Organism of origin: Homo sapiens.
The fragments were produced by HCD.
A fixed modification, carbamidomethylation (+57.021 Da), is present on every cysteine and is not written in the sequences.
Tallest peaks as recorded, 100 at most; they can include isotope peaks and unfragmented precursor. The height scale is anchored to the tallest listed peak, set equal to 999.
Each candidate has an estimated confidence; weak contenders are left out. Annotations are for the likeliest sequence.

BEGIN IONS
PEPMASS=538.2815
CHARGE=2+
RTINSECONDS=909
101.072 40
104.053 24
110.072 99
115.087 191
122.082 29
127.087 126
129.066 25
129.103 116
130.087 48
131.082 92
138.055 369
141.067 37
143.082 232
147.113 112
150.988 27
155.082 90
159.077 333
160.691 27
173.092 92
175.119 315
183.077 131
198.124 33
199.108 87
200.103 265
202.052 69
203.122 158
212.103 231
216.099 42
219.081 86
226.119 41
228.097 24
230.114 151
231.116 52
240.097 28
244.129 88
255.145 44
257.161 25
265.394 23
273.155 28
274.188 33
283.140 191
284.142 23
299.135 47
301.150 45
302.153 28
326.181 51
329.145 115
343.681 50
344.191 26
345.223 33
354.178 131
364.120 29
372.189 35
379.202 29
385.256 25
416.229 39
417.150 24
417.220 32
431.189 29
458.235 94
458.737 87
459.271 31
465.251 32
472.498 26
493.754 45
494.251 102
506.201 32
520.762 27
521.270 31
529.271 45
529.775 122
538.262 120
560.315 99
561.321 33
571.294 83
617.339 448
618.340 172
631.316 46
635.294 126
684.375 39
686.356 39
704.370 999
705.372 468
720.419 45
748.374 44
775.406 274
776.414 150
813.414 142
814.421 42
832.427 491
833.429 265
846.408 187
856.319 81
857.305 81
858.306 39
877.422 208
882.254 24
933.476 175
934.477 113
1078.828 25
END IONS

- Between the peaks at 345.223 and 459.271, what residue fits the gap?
  Observed 114.048, residue mass 114.043, matched to asparagine (N).

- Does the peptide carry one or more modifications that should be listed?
  The answer is no.

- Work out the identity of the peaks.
  704.370 y7+, 832.427 y9+, 705.372 y7+ isotope, 617.339 y6+, 159.077 TG internal, 175.119 y1+, 775.406 y8+, 833.429 y9+ isotope, 143.082 b2+, 212.103 ATG-H2O internal, 115.087 a2+, 283.140 b4-H2O+, 933.476 y10+, 618.340 y6+ isotope, 230.114 ATG internal, 776.414 y8+ isotope, 354.178 b5-H2O+, 934.477 y10+ isotope, 494.251 y11-NH3++, 560.315 y5+, 458.235 y10-H2O++, 173.092 AT internal, 131.082 TG-CO internal, 155.082 AT-H2O internal, 244.129 b3+, 458.737 y10-H2O++ isotope, 231.116 ATG internal isotope, 343.681 y7-H2O++, 301.150 b4+, 529.271 prec-H2O++, 493.754 y11-H2O++, 216.099 TN internal, 226.119 b3-H2O+, 101.072 GA-CO internal, 686.356 y7-H2O+, 141.067 TG-H2O internal, 372.189 b5+, 274.188 y2+, 345.223 y3+, 561.321 y5+ isotope, 459.271 y4+, 379.202 y8-H2O++, 273.155 a4+, 344.191 a5+, 129.066 GA internal, 257.161 y2-NH3+, 284.142 b4-H2O+ isotope

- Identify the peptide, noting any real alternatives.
  AATGASGTNAVR
How sure: 99%
Likely co-fragmented peptide: AQEIAM(+15.99)QNR/2 at m/z 538.76, with 200.103 b2+, 329.145 b3+, 417.220 y3+, 635.294 y5+, 748.374 y6+, 877.422 y7+